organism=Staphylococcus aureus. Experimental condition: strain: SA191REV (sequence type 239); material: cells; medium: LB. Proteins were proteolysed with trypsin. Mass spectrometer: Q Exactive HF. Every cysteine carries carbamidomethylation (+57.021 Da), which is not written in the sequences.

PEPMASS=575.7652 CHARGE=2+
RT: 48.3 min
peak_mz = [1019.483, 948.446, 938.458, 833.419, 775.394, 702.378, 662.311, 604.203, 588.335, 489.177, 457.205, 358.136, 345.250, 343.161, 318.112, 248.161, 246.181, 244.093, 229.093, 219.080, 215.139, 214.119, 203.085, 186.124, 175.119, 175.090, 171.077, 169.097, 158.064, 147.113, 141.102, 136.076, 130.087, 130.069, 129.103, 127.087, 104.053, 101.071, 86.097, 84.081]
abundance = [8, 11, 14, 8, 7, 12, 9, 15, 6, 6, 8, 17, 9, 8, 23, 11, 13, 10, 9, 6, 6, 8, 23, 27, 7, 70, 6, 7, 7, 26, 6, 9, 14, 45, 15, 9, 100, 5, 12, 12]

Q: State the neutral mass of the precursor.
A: Computed: 1149.516 Da. Method: (m/z − 1.00728) × 2.

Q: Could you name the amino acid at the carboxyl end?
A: Lysine (K).

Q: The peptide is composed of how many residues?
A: It contains 10 residues.

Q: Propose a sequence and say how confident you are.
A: MADMNNEVVK (prob. 0.99)

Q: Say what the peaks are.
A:
147.113,y1
246.181,y2
345.250,y3
588.335,y5
702.378,y6
833.419,y7
948.446,y8
1019.483,y9
203.085,b2
318.112,b3
129.103,y1-H2O
130.087,y1-NH3
175.090,a2
229.093,internal NN
244.093,internal NE
343.161,internal NEV
358.136,internal NNE
457.205,internal NNEV
489.177,internal MNNE
84.081,Imm-K-NH3
104.053,Imm-M

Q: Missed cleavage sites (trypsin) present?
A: It has none.

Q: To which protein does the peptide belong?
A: Cell cycle protein GpsB (gpsB, Q99U42), residues 45 to 54.